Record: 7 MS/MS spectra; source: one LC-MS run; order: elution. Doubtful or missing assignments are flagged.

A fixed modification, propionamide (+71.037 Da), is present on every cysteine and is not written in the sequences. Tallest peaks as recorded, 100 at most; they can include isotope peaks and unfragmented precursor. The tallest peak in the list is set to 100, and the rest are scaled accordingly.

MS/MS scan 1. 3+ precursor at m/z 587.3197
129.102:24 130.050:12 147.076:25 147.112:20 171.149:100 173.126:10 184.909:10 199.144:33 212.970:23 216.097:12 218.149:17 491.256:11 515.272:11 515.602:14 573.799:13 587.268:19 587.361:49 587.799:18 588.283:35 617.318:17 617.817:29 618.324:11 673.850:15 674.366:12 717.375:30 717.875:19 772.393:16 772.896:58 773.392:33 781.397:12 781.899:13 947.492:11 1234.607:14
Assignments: 147.112 y1 +K, 218.149 y2 +A, 947.492 y8, 573.799 y10++ +AQ, 617.318 y11++ +S, 673.850 y12++ +I, 717.375 y13++ +S, 781.397 y14++ +Q, 199.144 b2 +VV, 129.102 y1-H2O, 772.393 y14-H2O++, 772.896 y14-NH3++, 171.149 a2, 216.097 int. QS, 717.875 y13++ isotope, 773.392 y14-NH3++ isotope, 781.899 y14++ isotope
ID: VVQSISAQQ(deam)EKETIAK
Assignment confidence: 0.85
Close rivals: VVQSISAQ(deam)QEKETIAK, 0.10
These differ only in where the modification sits.
Modified residues: deamidation on Q9 | Calculated monoisotopic mass: 1758.9363 Da | Protein's organism: Bos taurus

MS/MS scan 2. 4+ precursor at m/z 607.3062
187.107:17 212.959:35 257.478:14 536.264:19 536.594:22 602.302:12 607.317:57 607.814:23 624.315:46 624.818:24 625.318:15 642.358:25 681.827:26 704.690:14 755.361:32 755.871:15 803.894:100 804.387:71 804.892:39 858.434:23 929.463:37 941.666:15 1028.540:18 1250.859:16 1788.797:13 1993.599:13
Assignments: 624.315 y10++, 681.827 y11++ +D, 755.361 y12++ +F, 803.894 y13++ +P, 536.264 y13+++, 536.594 y13+++ isotope, 624.818 y10++ isotope, 625.318 y10++ 2nd isotope
ID: IKNYQTAPFDSRFPNQNQTR picked at isotope +1
Assignment confidence: 0.60
Close rivals: other, 0.40

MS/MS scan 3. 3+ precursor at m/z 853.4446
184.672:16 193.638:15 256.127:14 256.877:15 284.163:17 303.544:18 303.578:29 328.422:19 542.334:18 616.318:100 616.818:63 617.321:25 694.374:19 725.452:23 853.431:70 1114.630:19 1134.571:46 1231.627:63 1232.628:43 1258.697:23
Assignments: 1134.571 y9, 1231.627 y10 +P, 616.318 y10++, 725.452 b7, 616.818 y10++ isotope, 617.321 y10++ 2nd isotope, 1232.628 y10 isotope
ID: LKAELGIPM(ox)EEVPPEEINYLTR picked at isotope +1
Assignment confidence: 0.60
Close rivals: other, 0.40

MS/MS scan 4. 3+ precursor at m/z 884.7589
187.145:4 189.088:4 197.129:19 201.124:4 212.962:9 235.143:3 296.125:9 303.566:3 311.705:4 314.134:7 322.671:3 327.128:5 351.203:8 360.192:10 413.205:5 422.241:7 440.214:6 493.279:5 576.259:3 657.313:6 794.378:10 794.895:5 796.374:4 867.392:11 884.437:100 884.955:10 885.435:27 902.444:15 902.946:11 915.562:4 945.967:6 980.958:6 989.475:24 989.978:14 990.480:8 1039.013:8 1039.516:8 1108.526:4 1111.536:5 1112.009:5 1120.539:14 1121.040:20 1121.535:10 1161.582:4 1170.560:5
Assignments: 351.203 y3 +GFK, 422.241 y4 +A, 493.279 y5 +A, 902.444 y16++, 945.967 y17++ +S, 989.475 y18++ +S, 1039.013 y19++ +V, 1120.539 y20++ +Y, 314.134 b3 +DTP, 413.205 b4 +V, 576.259 b5 +Y, 794.378 y14-H2O++, 980.958 y18-NH3++, 1111.536 y20-H2O++, 296.125 b3-H2O, 189.088 a2, 197.129 int. PV, 360.192 int. PVY, 902.946 y16++ isotope, 989.978 y18++ isotope, 990.480 y18++ 2nd isotope, 1039.516 y19++ isotope, 1121.040 y20++ isotope, 1121.535 y20++ 2nd isotope
ID: DTPVYVSSPTW(ox)ENHNGVFIAAGFK
Assignment confidence: 0.25
Close rivals: DTPVYVSSPTWENH(ox)NGVFIAAGFK, 0.05; other, 0.70
These differ only in where the modification sits.

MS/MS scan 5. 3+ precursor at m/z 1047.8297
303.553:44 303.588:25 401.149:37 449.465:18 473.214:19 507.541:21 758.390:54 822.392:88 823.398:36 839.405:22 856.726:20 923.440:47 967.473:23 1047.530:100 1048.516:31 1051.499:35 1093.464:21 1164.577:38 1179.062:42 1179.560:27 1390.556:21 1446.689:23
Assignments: 822.392 y6, 923.440 y7 +T, 1051.499 y8 +Q, 1164.577 y9 +L, 839.405 y14++, 758.390 y6-CH4SO, 401.149 int. PMGD, 823.398 y6 isotope
ID: VASSSGNNFLSGSPASPMGDILQTPQFQM(ox)R picked at isotope +1
Assignment confidence: 0.50
Close rivals: other, 0.50

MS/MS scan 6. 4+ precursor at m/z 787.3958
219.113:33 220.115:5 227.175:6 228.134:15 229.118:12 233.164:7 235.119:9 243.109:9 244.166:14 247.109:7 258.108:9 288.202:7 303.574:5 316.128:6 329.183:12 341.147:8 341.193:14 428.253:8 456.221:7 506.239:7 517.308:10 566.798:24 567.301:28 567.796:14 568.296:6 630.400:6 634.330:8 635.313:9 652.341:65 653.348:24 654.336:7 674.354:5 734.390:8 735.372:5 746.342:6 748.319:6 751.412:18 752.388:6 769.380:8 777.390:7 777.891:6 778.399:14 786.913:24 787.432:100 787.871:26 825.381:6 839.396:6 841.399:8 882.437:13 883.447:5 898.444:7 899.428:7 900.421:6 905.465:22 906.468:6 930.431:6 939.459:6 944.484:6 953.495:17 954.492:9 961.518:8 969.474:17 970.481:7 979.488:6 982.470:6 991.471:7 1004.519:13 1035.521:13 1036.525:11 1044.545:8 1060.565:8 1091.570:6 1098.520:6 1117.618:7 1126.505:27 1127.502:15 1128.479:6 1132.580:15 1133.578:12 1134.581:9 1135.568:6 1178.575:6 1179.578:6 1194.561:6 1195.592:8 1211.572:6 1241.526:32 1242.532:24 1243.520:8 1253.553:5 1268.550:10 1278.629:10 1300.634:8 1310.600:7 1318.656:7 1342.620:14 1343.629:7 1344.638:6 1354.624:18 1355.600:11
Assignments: 341.193 y3 +GHK, 456.221 y4 +D, 652.341 y6 +PV, 751.412 y7 +V, 898.444 y8 +M(ox), 969.474 y9 +A, 1211.572 y11 +NQ, 1342.620 y12 +M, 939.459 y25+++, 329.183 b3 +TVQ, 428.253 b4 +V, 634.330 y6-H2O, 635.313 y6-NH3, 734.390 y7-NH3, 1194.561 y11-NH3, 1278.629 y12-CH4SO, 1300.634 y23-H2O++, 506.239 int. PVDGH, 653.348 y6 isotope, 970.481 y9 isotope, 1343.629 y12 isotope, 1344.638 y12 2nd isotope
ID: TVQVVPHITDAVQEWVMNQAM(ox)VPVDGHK picked at isotope +2
Assignment confidence: 0.65
Close rivals: TVQVVPHITDAVQEWVM(ox)NQAMVPVDGHK picked at isotope +2, 0.25
These differ only in where the modification sits.
Protein's organism: Bos taurus

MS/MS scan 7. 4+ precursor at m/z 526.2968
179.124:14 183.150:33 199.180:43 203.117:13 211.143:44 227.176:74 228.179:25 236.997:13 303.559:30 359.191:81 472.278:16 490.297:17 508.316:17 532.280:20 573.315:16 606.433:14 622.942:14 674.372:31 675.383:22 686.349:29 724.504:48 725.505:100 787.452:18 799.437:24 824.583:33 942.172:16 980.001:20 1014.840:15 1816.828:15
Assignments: 359.191 y3 +PDK, 472.278 y4 +L, 573.315 y5 +T, 674.372 y6 +T, 787.452 y7 +L, 532.280 b5, 686.349 b7 +PG, 799.437 b8 +L, 490.297 y9-H2O++
ID: VM(ox)TIAPGLFGTPLLTTLPDK picked at isotope +1
Assignment confidence: 0.85
Close rivals: other, 0.15
Modified residues: oxidation on M2 | Calculated monoisotopic mass: 2100.1541 Da | Protein's organism: Bos taurus

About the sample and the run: Sample from Bos taurus. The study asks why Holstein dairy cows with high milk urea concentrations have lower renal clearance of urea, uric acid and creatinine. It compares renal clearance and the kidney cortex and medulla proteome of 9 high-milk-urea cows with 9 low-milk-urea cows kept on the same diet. Sample conditions: strain: German Holstein; material: kidney cortex and medulla; medium: total mixed ration, 15% crude protein. For digestion, trypsin was used. MS instrument: Q Exactive HF.